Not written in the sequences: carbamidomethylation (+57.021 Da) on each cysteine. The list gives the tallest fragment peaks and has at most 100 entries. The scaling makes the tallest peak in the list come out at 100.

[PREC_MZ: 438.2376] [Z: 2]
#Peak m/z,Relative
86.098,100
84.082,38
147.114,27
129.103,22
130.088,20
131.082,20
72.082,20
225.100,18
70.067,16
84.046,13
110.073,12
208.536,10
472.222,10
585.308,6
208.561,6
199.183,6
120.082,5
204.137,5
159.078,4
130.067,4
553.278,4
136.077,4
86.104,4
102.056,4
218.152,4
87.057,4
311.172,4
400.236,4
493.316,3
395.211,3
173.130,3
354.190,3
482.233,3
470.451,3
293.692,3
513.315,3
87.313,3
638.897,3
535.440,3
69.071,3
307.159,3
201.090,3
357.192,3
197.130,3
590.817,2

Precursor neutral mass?
874.461 Da, found by subtracting 1.00728 from the m/z and multiplying the difference by 2.

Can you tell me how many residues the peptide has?
Length: 7 residues.

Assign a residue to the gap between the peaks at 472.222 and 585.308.
Observed difference: 113.086. Matching residue: leucine or isoleucine (L/I). Residue mass: 113.084.

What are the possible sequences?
{"(+42.01)-WKDISGK": "99%"}

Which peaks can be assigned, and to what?
84.082 [imm K-NH3]; 86.098 [imm L/I]; 129.103 [y1-H2O]; 130.088 [y1-NH3]; 147.114 [y1]; 204.137 [y2]; 357.192 [b2]; 472.222 [b3]; 585.308 [b4]

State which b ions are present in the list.
b2, b3 and b4.

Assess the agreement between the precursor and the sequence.
Compared with the calculated m/z (438.2347), the error amounts to +6.6 ppm.

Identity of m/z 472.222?
m/z 472.222 represents b3, namely the first 3 residues (WKD), charge 1+.

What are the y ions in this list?
y1 and y2.